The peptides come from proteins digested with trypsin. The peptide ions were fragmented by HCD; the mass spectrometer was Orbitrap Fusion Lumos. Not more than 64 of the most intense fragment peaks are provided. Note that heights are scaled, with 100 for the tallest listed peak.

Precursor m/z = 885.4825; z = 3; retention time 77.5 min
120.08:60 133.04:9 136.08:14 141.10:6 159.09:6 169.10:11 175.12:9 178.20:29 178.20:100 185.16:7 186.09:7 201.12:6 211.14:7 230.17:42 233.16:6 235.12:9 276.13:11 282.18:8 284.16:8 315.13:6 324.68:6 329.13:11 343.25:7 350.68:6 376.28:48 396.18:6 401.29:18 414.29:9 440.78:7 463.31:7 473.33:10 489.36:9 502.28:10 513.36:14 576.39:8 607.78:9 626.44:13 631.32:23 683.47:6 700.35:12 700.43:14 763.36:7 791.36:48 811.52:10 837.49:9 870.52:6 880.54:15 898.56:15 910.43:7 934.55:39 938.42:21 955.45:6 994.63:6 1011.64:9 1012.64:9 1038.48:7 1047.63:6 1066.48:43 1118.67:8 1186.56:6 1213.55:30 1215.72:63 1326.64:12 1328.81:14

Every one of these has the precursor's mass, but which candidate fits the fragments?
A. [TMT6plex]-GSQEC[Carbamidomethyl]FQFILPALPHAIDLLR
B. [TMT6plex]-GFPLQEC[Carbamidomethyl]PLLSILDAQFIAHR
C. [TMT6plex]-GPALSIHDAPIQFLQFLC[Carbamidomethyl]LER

The answer is A, [TMT6plex]-GSQEC[Carbamidomethyl]FQFILPALPHAIDLLR. Compare the matched b and y ions: 16 for A, 1 for B and 1 for C.

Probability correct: 99%
Explained peaks:
m/z 120.08: immonium F
m/z 133.04: immonium C(cam)
m/z 141.10: int PA-CO
m/z 169.10: int PA
m/z 175.12: y1
m/z 211.14: int LP
m/z 230.17: tag ion
m/z 235.12: int PH
m/z 276.13: int FQ
m/z 282.18: int LPA
m/z 401.29: y3
m/z 502.28: b3
m/z 631.32: b4
m/z 700.43: y6
m/z 763.36: a5
m/z 791.36: b5
m/z 837.49: y7
m/z 910.43: a6
m/z 934.55: y8
m/z 938.42: b6
m/z 1038.48: a7
m/z 1047.63: y9
m/z 1066.48: b7
m/z 1118.67: y10
m/z 1213.55: b8
m/z 1215.72: y11
m/z 1326.64: b9
m/z 1328.81: y12